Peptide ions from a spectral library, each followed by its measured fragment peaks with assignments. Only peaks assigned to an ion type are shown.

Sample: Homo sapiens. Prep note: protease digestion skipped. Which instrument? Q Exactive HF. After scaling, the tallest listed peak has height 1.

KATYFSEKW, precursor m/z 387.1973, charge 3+
84.08 [0.472][imm K-17] 120.08 [1.000][imm F]
136.08 [0.199][imm Y] 159.09 [0.169][imm W]
200.14 [0.051][b2] 205.10 [0.082][y1]
301.19 [0.048][b3] 333.19 [0.113][y2]
464.25 [0.150][b4] 549.27 [0.055][y4]
Estimated confidence: 0.99

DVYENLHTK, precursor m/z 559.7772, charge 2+
84.08 [0.122][imm K-17] 110.07 [0.077][imm H]
129.10 [0.078][y1-18] 130.09 [0.031][y1-17]
136.08 [0.561][imm Y] 187.11 [1.000][a2]
215.10 [0.151][b2] 239.11 [0.046][HT internal]
248.16 [0.073][y2] 367.21 [0.040][y3-18]
385.22 [0.082][y3] 407.15 [0.034][YEN internal]
612.34 [0.185][y5] 723.38 [0.077][y6-18]
741.39 [0.245][y6] 904.46 [0.397][y7]
Estimated confidence: 0.99

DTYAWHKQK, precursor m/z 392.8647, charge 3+
84.04 [0.102][imm Q-17] 84.08 [0.579][imm K-17]
88.04 [0.585][a1] 101.11 [0.108][imm K]
110.07 [0.306][imm H] 129.10 [0.608][y1-18]
130.09 [0.171][y1-17] 136.08 [1.000][imm Y]
147.11 [0.214][y1] 159.09 [0.354][imm W]
189.09 [0.733][a2] 199.07 [0.089][b2-18]
217.08 [0.142][b2] 257.16 [0.079][y2-18]
258.14 [0.143][y2-17] 275.17 [0.099][y2]
403.27 [0.180][y3] 540.33 [0.408][y4]
726.40 [0.157][y5] 797.44 [0.111][y6]
Estimated confidence: 0.99

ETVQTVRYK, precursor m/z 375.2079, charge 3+
84.04 [1.000][imm E-18] 84.08 [0.621][imm K-17]
101.07 [0.502][imm Q] 102.06 [0.301][a1]
129.10 [0.881][y1-18] 130.09 [0.268][y1-17]
136.08 [0.185][imm Y] 147.11 [0.204][y1]
213.09 [0.231][b2-18] 310.18 [0.251][y2]
389.22 [0.230][y6-17^2+] 466.28 [0.256][y3]
565.34 [0.312][y4] 666.39 [0.856][y5]
794.45 [0.353][y6]
Estimated confidence: 0.99

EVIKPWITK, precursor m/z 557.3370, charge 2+
84.04 [0.070][imm E-18] 84.08 [0.349][imm K-17]
86.10 [0.654][imm L/I] 129.10 [1.000][y1-18]
130.09 [0.150][y1-17] 147.11 [0.224][y1]
201.12 [0.776][a2] 229.12 [0.258][b2]
248.16 [0.287][y2] 361.24 [0.108][y3]
397.22 [0.159][PWI internal] 644.38 [0.785][y5]
772.47 [0.242][y6] 885.55 [0.211][y7]
Estimated confidence: 0.99

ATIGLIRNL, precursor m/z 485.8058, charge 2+
74.06 [0.087][imm T] 86.10 [1.000][imm L/I]
132.10 [0.041][y1] 145.10 [0.088][a2]
173.09 [0.112][b2] 229.12 [0.058][y2-17]
268.17 [0.054][b3-18] 343.20 [0.026][b4]
402.25 [0.052][y3] 515.33 [0.143][y4]
628.42 [0.075][y5] 685.44 [0.429][y6]
798.52 [0.104][y7]
Estimated confidence: 0.99